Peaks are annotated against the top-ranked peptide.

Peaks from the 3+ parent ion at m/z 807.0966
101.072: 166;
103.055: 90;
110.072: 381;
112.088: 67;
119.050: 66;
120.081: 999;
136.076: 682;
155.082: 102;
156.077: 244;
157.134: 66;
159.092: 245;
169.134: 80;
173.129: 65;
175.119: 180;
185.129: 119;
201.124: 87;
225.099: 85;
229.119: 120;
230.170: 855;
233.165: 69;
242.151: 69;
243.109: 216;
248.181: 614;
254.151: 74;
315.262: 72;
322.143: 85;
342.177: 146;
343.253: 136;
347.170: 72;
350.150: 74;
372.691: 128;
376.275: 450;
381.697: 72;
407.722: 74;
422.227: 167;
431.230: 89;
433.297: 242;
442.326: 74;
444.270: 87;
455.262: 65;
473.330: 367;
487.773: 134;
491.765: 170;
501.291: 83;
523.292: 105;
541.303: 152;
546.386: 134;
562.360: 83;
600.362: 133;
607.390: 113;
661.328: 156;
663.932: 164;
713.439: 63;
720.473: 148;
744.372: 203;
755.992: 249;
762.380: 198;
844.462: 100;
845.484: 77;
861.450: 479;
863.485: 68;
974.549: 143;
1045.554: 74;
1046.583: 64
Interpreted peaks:
- 156.077: y1 +H
- 243.109: y2 +S
- 342.177: y3 +V
- 455.262: y4 +I
- 661.328: b4
- 762.380: b5 +T
- 861.450: b6 +V
- 225.099: y2-H2O
- 744.372: b5-H2O
- 101.072: immonium Q
- 110.072: immonium H
- 136.076: immonium Y
- 159.092: immonium W
- 230.170: intact tag
Assignment: (tmt)-STQDTVIALDALSAYWIVSH
P(correct): 90%
Other contenders: none found
Elemental formula: C107[13C]4H172N25[15N]O34
Theoretical neutral mass: 2418.2634 Da
Precursor mass error: +1.9 ppm
Intensity explained: 36%

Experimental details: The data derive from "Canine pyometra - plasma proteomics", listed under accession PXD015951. Organism: Canis lupus familiaris. The sample: material: blood plasma. The peptides result from digestion with trypsin. Tandem mass spectra were obtained on Q Exactive Plus.